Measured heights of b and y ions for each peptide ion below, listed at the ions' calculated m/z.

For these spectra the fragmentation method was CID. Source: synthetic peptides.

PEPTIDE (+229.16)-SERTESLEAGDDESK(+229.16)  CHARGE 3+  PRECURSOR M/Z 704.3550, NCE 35
Mz 376.276; y 38; ion y1
Mz 416.722; y 25; ion b5 2+
Mz 440.216; y 6; ion y6 2+
Mz 446.245; y 25; ion b2
Mz 460.238; y 19; ion b6 2+
Mz 463.308; y 44; ion y2
Mz 516.780; y 12; ion b7 2+
Mz 581.301; y 81; ion b8 2+
Mz 592.350; y 50; ion y3
Mz 596.798; y 12; ion y9 2+
Mz 602.346; y 31; ion b3
Mz 616.820; y 31; ion b9 2+
Mz 640.314; y 56; ion y10 2+
Mz 645.330; y 38; ion b10 2+
Mz 760.357; y 100; ion b12 2+
Mz 822.404; y 19; ion y5
Mz 824.879; y 25; ion b13 2+
Mz 832.436; y 6; ion b5
Mz 833.410; y 19; ion y13 2+
Mz 868.395; y 12; ion b14 2+
Mz 879.426; y 31; ion y6
Mz 919.468; y 12; ion b6
Mz 950.463; y 25; ion y7
Mz 1079.505; y 6; ion y8
Mz 1161.595; y 6; ion b8
Mz 1232.632; y 12; ion b9

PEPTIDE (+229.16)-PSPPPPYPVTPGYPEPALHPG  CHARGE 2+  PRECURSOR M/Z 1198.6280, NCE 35
Mz 414.255; y 12; ion b2
Mz 591.325; y 21; ion y6
Mz 618.306; y 1; ion y12 2+
Mz 716.367; y 1; ion y14 2+
Mz 797.899; y 2; ion y15 2+
Mz 817.420; y 18; ion y8
Mz 894.951; y 6; ion y17 2+
Mz 943.478; y 12; ion y18 2+
Mz 965.529; y 33; ion b7
Mz 992.004; y 48; ion y19 2+
Mz 1035.520; y 3; ion y20 2+
Mz 1037.505; y 4; ion y10
Mz 1112.586; y 100; ion b19 2+
Mz 1134.558; y 44; ion y11
Mz 1161.112; y 7; ion b20 2+
Mz 1161.651; y 27; ion b9
Mz 1235.605; y 7; ion y12
Mz 1262.698; y 64; ion b10
Mz 1416.772; y 4; ion b12
Mz 1431.727; y 16; ion y14
Mz 1579.836; y 46; ion b13
Mz 1676.889; y 1; ion b14
Mz 1691.843; y 5; ion y16
Mz 1788.896; y 8; ion y17
Mz 1805.931; y 30; ion b15
Mz 1885.948; y 11; ion y18
Mz 1974.021; y 3; ion b17
Mz 1983.001; y 23; ion y19

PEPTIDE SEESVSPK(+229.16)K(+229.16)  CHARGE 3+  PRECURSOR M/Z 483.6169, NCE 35
Mz 188.642; y 2; ion y1 2+
Mz 217.082; y 7; ion b2
Mz 346.124; y 5; ion b3
Mz 367.270; y 2; ion y2 2+
Mz 376.276; y 2; ion y1
Mz 415.797; y 51; ion y3 2+
Mz 433.157; y 3; ion b4
Mz 459.313; y 100; ion y4 2+
Mz 508.847; y 14; ion y5 2+
Mz 532.225; y 9; ion b5
Mz 537.287; y 1; ion b8 2+
Mz 552.363; y 22; ion y6 2+
Mz 616.884; y 35; ion y7 2+
Mz 619.257; y 6; ion b6

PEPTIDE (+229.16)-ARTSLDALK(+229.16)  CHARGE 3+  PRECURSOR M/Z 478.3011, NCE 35
Mz 229.158; y 2; ion b2 2+
Mz 323.198; y 2; ion b4 2+
Mz 376.276; y 17; ion y1
Mz 379.740; y 2; ion b5 2+
Mz 437.253; y 100; ion b6 2+
Mz 438.274; y 6; ion y6 2+
Mz 457.308; y 6; ion b2
Mz 489.360; y 7; ion y2
Mz 529.314; y 4; ion b8 2+
Mz 560.397; y 38; ion y3
Mz 675.424; y 4; ion y4

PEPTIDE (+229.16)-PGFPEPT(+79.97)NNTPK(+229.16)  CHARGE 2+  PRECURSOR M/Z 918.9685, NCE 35
Mz 376.276; y 20; ion y1
Mz 384.244; y 13; ion b2
Mz 473.328; y 73; ion y2
Mz 531.313; y 72; ion b3
Mz 574.376; y 14; ion y3
Mz 605.289; y 3; ion y8 2+
Mz 628.366; y 6; ion b4
Mz 653.816; y 3; ion y9 2+
Mz 688.419; y 16; ion y4
Mz 727.350; y 3; ion y10 2+
Mz 757.408; y 100; ion b5
Mz 802.462; y 58; ion y5
Mz 854.461; y 44; ion b6
Mz 983.476; y 17; ion y6
Mz 1035.475; y 3; ion b7
Mz 1080.529; y 30; ion y7
Mz 1149.518; y 6; ion b8
Mz 1209.571; y 17; ion y8
Mz 1263.561; y 9; ion b9
Mz 1306.624; y 25; ion y9
Mz 1364.609; y 10; ion b10
Mz 1453.693; y 2; ion y10
Mz 1461.661; y 5; ion b11
Mz 1510.714; y 7; ion y11

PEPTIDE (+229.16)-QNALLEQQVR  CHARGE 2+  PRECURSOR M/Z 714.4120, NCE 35
Mz 274.187; y 4; ion y2
Mz 330.177; y 12; ion y5 2+
Mz 358.229; y 33; ion b1
Mz 386.719; y 3; ion y6 2+
Mz 402.246; y 4; ion y3
Mz 472.272; y 31; ion b2
Mz 478.780; y 1; ion y8 2+
Mz 530.305; y 90; ion y4
Mz 543.309; y 43; ion b3
Mz 656.393; y 74; ion b4
Mz 659.347; y 23; ion y5
Mz 769.477; y 64; ion b5
Mz 772.431; y 33; ion y6
Mz 885.515; y 31; ion y7
Mz 898.520; y 100; ion b6
Mz 956.552; y 35; ion y8
Mz 1026.578; y 21; ion b7
Mz 1070.595; y 62; ion y9
Mz 1154.637; y 20; ion b8
Mz 1253.705; y 28; ion b9

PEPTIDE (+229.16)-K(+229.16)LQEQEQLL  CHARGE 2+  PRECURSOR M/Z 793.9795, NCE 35
Mz 479.310; y 5; ion b4 2+
Mz 543.340; y 8; ion b5 2+
Mz 587.428; y 4; ion b1
Mz 607.861; y 27; ion b6 2+
Mz 671.890; y 100; ion b7 2+
Mz 700.512; y 2; ion b2
Mz 728.432; y 54; ion b8 2+
Mz 828.571; y 3; ion b3
Mz 957.613; y 4; ion b4
Mz 1085.672; y 3; ion b5
Mz 1214.714; y 5; ion b6

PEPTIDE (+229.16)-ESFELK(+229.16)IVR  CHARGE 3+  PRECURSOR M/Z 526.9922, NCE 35
Mz 175.119; y 20; ion y1
Mz 194.139; y 1; ion y3 2+
Mz 274.187; y 2; ion y2
Mz 359.213; y 8; ion b1
Mz 372.768; y 2; ion y4 2+
Mz 387.271; y 4; ion y3
Mz 429.310; y 52; ion y5 2+
Mz 446.245; y 5; ion b2
Mz 493.832; y 4; ion y6 2+
Mz 567.366; y 4; ion y7 2+
Mz 593.313; y 6; ion b3
Mz 596.853; y 49; ion b6 2+
Mz 610.882; y 21; ion y8 2+
Mz 653.395; y 81; ion b7 2+
Mz 702.929; y 100; ion b8 2+
Mz 722.356; y 24; ion b4
Mz 744.529; y 1; ion y4
Mz 835.440; y 3; ion b5